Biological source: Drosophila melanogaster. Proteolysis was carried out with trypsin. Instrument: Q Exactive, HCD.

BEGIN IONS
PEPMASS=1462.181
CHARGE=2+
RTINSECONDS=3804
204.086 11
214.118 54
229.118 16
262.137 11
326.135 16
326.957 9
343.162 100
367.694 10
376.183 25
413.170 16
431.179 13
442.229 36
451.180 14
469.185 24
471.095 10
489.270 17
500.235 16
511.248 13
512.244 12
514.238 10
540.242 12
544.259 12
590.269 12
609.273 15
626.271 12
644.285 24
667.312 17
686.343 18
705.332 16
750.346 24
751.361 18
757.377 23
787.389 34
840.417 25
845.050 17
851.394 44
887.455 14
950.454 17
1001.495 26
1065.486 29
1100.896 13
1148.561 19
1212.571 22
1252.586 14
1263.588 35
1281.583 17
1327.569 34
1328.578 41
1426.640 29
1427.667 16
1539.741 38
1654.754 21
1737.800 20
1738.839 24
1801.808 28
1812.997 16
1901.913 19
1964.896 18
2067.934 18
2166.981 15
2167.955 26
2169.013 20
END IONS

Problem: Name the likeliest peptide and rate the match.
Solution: NVEVSDLTTYFDLVDFDVTNM[Oxidation]LNDK
Chance of being right: 0.99
Also possible: none

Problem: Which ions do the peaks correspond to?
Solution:
ion	m/z
b2	214.118
int VE	229.118
y2	262.137
b3-17	326.135
b3	343.162
y3	376.183
int EVSD	431.179
b4	442.229
y4	489.270
b5-18	511.248
b5-17	512.244
b6-18	626.271
b6	644.285
y6-64	686.343
y6	750.346
b7	757.377
y7-64	787.389
b8-18	840.417
y7	851.394
y8	950.454
y9-64	1001.495
y9	1065.486
y10-64	1148.561
y10	1212.571
b11-17	1252.586
y11-64	1263.588
y11	1327.569
y11 isotope	1328.578
y12	1426.640
y13	1539.741
y14	1654.754
y15	1801.808
y16	1964.896
y18	2166.981